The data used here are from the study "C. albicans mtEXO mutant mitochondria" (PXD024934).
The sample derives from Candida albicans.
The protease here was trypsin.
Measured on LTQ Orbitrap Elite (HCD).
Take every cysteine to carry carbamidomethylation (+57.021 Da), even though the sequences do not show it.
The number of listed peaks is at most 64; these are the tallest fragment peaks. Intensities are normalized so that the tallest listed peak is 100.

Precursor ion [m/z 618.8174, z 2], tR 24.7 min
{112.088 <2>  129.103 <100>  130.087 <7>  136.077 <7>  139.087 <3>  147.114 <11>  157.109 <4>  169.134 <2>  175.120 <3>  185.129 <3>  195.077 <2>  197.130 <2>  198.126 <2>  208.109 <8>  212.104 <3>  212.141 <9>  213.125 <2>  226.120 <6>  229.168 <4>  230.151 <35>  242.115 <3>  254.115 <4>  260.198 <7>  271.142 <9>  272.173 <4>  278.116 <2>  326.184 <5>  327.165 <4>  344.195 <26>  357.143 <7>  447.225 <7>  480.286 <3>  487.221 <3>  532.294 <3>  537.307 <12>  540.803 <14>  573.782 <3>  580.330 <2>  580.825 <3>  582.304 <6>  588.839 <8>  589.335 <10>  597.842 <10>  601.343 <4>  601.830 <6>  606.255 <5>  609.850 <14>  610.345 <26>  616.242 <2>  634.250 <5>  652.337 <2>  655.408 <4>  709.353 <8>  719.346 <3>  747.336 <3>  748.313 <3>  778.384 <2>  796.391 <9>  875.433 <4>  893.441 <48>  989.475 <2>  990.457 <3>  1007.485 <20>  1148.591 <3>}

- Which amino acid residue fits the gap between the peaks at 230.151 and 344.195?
  That is a gap of 114.044, so it matches asparagine (N) (residue mass 114.043).

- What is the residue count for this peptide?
  The peptide is 12 residues long.

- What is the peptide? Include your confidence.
  TKNPSGDGGYLK
Match probability: 0.99

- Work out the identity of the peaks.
  129.103 → y(1)-H2O
130.087 → y(1)-NH3
136.077 → imm(Y)
147.114 → y(1)
212.104 → int. NP
212.141 → b(2)-H2O
213.125 → b(2)-NH3
230.151 → b(2)
242.115 → int. PSG
260.198 → y(2)
278.116 → int. GGY
326.184 → b(3)-H2O
327.165 → b(3)-NH3
344.195 → b(3)
357.143 → int. PSGD
447.225 → y(9)++
480.286 → y(4)
537.307 → y(5)
652.337 → y(6)
709.353 → y(7)
778.384 → y(8)-H2O
796.391 → y(8)
875.433 → y(9)-H2O
893.441 → y(9)
989.475 → y(10)-H2O
990.457 → y(10)-NH3
1007.485 → y(10)

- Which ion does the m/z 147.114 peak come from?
  Peak m/z 147.114 -> y(1): the last residue (K), charge 1+.

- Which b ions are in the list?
  b2 and b3.

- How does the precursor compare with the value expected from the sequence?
  From the calculated m/z, 618.8146, an error of +4.6 ppm follows.

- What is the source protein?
  1,3-beta-glucanosyltransferase PGA4 (PGA4, Q5AJY5), residues 321 to 332.